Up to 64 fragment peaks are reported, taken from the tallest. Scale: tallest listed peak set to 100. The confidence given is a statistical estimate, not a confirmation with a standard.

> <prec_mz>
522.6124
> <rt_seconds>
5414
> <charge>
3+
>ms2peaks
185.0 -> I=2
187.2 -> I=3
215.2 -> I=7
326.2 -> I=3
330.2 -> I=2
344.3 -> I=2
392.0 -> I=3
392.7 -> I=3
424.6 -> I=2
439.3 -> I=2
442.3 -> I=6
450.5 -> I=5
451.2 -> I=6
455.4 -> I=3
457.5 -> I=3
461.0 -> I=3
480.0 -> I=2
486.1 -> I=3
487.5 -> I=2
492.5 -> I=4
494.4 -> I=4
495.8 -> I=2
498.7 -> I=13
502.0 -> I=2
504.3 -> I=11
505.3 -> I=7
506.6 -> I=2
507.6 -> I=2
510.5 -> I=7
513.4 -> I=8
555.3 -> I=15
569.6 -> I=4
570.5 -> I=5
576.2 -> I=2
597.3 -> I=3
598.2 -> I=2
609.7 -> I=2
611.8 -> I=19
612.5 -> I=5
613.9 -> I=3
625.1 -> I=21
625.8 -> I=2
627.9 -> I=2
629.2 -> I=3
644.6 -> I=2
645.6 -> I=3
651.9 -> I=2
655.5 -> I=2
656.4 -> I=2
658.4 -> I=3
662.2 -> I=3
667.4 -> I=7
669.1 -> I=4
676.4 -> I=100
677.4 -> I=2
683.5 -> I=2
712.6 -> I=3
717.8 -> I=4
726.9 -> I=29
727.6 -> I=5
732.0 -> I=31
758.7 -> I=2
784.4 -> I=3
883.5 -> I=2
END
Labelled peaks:
ion	m/z
y3 +HER[+10.0083]	451.2
y6 +DSM	784.4
y6(2+)	392.7
y7 +V	883.5
y7(2+)	442.3
y8(2+) +L	498.7
y9(2+) +I	555.3
y10(2+) +L	611.8
y11(2+) +E	676.4
y12(2+) +T	726.9
b2 +LT	215.2
b6	683.5
a2	187.2
Potential peptides:
- LTELILVDSMHER[+10.0083] [near certain]
Molecular formula: C61[13C]6H114N14[15N]4O22S | Intensity explained: 49% | Bond coverage: 8 of 12 | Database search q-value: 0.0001 | Source protein: Cytokinin riboside 5'-monophosphate phosphoribohydrolase (NWMN_0649, A0A0H3KBF3) | Residues: 78-90 | Neutral mass: 1564.815 Da | Order not fixed by the main ion series: D8-M10, H11-R13

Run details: Origin (species): Staphylococcus aureus subsp. aureus str. Newman. Cleavage enzyme: trypsin. The fragments were produced by CID. Fragments were measured at unit resolution, so match them within 0.5 m/z.